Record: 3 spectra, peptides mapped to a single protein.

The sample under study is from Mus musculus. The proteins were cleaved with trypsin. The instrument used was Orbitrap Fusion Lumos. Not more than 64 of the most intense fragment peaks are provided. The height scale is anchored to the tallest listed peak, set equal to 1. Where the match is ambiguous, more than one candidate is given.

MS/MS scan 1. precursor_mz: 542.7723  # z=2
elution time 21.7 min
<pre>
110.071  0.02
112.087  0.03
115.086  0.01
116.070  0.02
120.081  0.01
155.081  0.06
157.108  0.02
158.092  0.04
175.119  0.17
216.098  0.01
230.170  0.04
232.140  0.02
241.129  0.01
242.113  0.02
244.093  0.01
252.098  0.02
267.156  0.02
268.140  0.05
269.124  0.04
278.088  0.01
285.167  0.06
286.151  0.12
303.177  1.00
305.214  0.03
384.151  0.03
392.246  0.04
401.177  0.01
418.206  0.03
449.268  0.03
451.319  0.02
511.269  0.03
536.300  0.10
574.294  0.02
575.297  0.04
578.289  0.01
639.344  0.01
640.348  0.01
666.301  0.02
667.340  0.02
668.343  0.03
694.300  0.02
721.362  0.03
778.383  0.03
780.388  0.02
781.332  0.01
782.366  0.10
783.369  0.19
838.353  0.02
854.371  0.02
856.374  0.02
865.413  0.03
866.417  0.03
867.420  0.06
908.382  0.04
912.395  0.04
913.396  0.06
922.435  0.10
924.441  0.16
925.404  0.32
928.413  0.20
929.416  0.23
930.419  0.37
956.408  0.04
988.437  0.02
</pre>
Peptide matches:
  [+304.2071]-SGSMDQR [0.99]
Fragment matches:
y2	303.177
y1	175.119
y2-NH3	286.151
b3	536.300
b5	782.366
y2-H2O	285.167
y1-NH3	158.092
b1	392.246
whole tag	305.214
y3	418.206
b2	449.268
imm R-NH3	112.087
b4	667.340
y1-H2O	157.108
y3-NH3	401.177
a4	639.344

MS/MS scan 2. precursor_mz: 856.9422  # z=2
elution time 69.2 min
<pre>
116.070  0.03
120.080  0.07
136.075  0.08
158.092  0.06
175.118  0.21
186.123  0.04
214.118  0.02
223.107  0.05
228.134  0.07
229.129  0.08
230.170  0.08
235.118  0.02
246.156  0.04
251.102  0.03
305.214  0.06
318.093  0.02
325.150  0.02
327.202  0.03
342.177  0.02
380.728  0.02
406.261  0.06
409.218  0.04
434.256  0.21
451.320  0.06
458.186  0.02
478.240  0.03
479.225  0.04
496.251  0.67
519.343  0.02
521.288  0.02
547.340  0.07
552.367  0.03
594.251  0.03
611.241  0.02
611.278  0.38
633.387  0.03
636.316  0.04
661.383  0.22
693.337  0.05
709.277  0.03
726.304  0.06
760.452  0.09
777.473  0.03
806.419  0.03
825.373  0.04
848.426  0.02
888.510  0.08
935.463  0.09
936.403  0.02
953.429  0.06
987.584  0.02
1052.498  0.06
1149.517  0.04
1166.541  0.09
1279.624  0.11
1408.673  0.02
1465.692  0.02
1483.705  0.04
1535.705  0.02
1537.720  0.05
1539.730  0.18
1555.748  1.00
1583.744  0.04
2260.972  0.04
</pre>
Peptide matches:
  [+304.2071]-ELNVQVDDSYAR [0.99]
Fragment matches:
y4	496.251
y5	611.278
b3	661.383
b1	434.256
y1	175.118
y11	1279.624
b4	760.452
y10	1166.541
imm Y	136.075
b5	888.510
y2-NH3	229.129
internal LN	228.134
b2	547.340
y6	726.304
y9	1052.498
y8	953.429
a1	406.261
whole tag	305.214
y1-NH3	158.092
internal SY-CO	223.107
y10-NH3	1149.517
y7	825.373
internal NV-CO	186.123
y2	246.156
y4-NH3	479.225
y3	409.218
internal SY	251.102
y4-H2O	478.240
a3	633.387
internal LNV	327.202
y6-NH3	709.277
y5-NH3	594.251
internal NVQ	342.177
b6	987.584
a2	519.343
internal QVDD	458.186
internal NV	214.118
internal DDS	318.093
y8-NH3	936.403
p-NH3^2+	848.426

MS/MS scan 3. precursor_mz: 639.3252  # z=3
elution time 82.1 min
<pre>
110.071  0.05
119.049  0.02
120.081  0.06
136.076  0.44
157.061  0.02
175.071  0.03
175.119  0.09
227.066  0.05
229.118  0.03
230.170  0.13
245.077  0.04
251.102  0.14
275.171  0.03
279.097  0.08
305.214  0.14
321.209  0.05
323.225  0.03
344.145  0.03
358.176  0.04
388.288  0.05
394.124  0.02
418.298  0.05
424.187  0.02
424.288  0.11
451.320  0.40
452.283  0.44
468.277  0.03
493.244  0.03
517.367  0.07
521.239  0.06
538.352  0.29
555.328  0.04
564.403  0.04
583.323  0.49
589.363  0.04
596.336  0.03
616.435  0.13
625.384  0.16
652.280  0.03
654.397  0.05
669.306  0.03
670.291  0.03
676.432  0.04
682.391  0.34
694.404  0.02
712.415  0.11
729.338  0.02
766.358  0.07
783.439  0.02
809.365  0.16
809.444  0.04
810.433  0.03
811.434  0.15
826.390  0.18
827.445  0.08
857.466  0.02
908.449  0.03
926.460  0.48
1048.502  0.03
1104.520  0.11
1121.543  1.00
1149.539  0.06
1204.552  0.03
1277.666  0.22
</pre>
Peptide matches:
  [+304.2071]-FMVEDYDSSSK[+304.2071] [0.99]
Fragment matches:
b2	583.323
b5	926.460
imm Y	136.076
b1	452.283
y1	451.320
b3	682.391
y2	538.352
y3	625.384
b4	811.434
internal DY-CO	251.102
whole tag	305.214
y4	712.415
a1	424.288
internal DY	279.097
y5	827.445
imm F	120.081
a3	654.397
internal ED-H2O	227.066
a2	555.328
internal ED	245.077
internal VED	344.145
b5-H2O	908.449
internal SS	175.071
b7	1204.552
internal VE	229.118
a4	783.439
y4-H2O	694.404
internal SS-H2O	157.061
internal DYD	394.124

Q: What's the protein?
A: 1-phosphatidylinositol 4,5-bisphosphate phosphodiesterase delta-1 (Plcd1, Q8R3B1).

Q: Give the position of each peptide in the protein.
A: SGSMDQR (132-138), ELNVQVDDSYAR (171-182), FMVEDYDSSSK (702-712).

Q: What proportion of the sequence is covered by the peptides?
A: The sequence coverage is 30 of 756 residues, equal to 4%.